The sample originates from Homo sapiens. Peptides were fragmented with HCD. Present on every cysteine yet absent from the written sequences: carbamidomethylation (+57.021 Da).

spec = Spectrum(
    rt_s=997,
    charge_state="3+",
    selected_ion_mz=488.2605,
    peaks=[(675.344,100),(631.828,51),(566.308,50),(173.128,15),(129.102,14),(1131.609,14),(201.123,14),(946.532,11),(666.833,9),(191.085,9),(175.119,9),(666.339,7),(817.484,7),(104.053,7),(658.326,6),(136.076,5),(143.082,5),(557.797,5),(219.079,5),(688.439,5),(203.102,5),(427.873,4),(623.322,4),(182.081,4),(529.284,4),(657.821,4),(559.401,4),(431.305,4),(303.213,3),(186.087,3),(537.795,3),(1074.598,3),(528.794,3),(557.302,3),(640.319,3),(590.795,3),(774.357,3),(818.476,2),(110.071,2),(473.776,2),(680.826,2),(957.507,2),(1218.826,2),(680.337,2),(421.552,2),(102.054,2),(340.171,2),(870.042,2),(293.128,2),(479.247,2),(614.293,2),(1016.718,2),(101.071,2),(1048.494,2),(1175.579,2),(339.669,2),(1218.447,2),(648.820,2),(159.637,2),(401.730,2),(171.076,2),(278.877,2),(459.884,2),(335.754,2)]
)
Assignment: ISMGQEEEKKKR
Certainty: 99%
Modified residues: none | Formula: C60H107N19O21S | Monoisotopic mass: 1461.7610 Da | Precursor mass error: -0.9 ppm | Precursor neutral mass: 1461.760 Da | Residues whose order the peaks leave open: none
Peak labels: imm(Q) 101.071, imm(E) 102.054, imm(M) 104.053, a2 173.128, y1 175.119, GQ internal 186.087, SM-CO internal 191.085, b2 201.123, SM internal 219.079, y2 303.213, y10+++ 421.552, y3 431.305, y7++ 473.776, y8-H2O++ 528.794, y8-NH3++ 529.284, y8++ 537.795, y9-H2O++ 557.302, y9-NH3++ 557.797, y4 559.401, y9++ 566.308, y10-NH3++ 623.322, y10++ 631.828, y11-H2O++ 666.339, y11-NH3++ 666.833, y11++ 675.344, y5 688.439, y6 817.484, y7 946.532, y8 1074.598, y9 1131.609